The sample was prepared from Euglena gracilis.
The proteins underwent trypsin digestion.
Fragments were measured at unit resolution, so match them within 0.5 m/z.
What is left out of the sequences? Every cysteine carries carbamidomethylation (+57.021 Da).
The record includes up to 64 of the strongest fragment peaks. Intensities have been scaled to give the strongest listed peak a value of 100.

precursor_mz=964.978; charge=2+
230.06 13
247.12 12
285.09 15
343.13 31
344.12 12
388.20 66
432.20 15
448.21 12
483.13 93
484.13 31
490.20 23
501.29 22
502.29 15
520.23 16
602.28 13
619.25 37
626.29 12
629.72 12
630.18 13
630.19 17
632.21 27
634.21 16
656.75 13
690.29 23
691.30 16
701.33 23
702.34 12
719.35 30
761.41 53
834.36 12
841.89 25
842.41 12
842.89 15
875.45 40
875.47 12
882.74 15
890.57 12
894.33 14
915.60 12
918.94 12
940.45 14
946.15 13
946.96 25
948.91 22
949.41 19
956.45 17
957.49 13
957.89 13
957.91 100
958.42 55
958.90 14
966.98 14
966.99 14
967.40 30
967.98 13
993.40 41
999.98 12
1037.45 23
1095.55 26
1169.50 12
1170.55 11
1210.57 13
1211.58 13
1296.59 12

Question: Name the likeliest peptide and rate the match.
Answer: FVNASTVDGYNPYIVNR (prob. 0.99)

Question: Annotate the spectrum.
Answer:
  388.20 y3
  501.29 y4
  761.41 y6
  875.45 y7
  1095.55 y9
  1210.57 y10
  841.89 y15++
  247.12 b2
  432.20 b4
  719.35 b7
  834.36 b8
  343.13 b3-H2O
  602.28 b6-H2O
  701.33 b7-H2O
  1037.45 b10-NH3

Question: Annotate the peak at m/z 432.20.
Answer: At m/z 432.20: b4, corresponding to the first 4 residues (FVNA), charge 1+.

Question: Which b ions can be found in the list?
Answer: b2, b4, b7 and b8.

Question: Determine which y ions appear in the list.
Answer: y3, y4, y6, y7, y9, y10 and y15.